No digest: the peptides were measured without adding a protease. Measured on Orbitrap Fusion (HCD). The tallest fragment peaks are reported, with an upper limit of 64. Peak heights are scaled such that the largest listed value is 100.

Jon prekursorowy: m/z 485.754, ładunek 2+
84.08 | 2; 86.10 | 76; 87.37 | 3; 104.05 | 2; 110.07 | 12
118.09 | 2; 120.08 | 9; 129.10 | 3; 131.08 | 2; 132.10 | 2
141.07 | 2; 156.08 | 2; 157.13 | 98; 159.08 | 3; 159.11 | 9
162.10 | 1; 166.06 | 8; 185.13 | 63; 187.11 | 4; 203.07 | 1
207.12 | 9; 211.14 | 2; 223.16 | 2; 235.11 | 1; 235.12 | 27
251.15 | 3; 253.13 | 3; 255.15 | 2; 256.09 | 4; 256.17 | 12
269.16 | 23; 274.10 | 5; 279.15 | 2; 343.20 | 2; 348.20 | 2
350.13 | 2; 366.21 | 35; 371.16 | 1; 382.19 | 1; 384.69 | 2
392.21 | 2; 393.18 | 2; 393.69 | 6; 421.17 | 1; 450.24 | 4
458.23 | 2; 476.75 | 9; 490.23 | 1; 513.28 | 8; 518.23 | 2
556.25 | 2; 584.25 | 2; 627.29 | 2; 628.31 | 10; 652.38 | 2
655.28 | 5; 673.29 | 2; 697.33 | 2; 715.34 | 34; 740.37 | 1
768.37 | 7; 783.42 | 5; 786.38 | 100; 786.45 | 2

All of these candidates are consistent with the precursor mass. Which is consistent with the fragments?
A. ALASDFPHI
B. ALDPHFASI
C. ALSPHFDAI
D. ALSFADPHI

Best fit: A
Series b and y, matched ions: 13 for A, 5 for B, 7 for C and 7 for D.

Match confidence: 99%
What each peak is:
132.10	y1
269.16	y2
366.21	y3
513.28	y4
628.31	y5
715.34	y6
786.38	y7
393.69	y7 2+
450.24	y8 2+
185.13	b2
256.17	b3
343.20	b4
458.23	b5
251.15	y2-H2O
348.20	y3-H2O
697.33	y6-H2O
768.37	y7-H2O
384.69	y7-H2O 2+
157.13	a2
476.75	precursor-H2O 2+
131.08	internal AS-CO
141.07	internal AS-H2O
159.08	internal AS
203.07	internal SD
207.12	internal PH-CO
235.12	internal PH
256.09	internal ASD-H2O
274.10	internal ASD
350.13	internal SDF
382.19	internal FPH
421.17	internal ASDF
86.10	Imm-L/I
110.07	Imm-H
120.08	Imm-F